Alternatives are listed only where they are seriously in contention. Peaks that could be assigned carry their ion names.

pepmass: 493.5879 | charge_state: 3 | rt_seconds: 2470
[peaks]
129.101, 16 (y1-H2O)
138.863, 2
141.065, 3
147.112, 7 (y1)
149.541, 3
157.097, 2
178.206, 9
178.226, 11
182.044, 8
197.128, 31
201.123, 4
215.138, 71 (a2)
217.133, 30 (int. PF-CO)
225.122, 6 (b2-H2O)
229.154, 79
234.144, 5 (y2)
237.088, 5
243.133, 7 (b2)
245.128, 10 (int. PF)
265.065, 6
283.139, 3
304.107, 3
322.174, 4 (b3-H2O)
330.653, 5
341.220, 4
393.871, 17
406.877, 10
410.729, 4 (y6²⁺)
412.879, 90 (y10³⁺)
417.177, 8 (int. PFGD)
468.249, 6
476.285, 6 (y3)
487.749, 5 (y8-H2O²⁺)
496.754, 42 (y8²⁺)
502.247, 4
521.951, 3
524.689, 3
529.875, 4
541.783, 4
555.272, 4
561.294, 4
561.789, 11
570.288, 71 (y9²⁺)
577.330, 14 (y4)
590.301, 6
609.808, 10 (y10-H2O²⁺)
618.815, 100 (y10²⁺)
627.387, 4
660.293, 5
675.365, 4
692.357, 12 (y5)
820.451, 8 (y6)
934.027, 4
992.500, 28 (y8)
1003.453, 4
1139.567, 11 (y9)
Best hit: ELPFGDKDTK[+114.0429]SK (near certain)
Modified residues: a diglycine remnant of ubiquitin on K10 | Calculated mass: 1477.7413 Da | Intensity explained: 67% | Cleavages seen: 9 of 11 | Precursor neutral mass: 1477.742 Da

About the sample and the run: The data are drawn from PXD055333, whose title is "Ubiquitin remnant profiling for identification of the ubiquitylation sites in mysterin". The material is from Homo sapiens. Sample conditions: strain: HEK293T; material: cells; genotype: mysterin wild type overexpression; extract: K-ε-GG ubiquitin remnant peptide enrichment. Digest: trypsin. How were the spectra acquired? On Orbitrap Fusion Lumos, using HCD.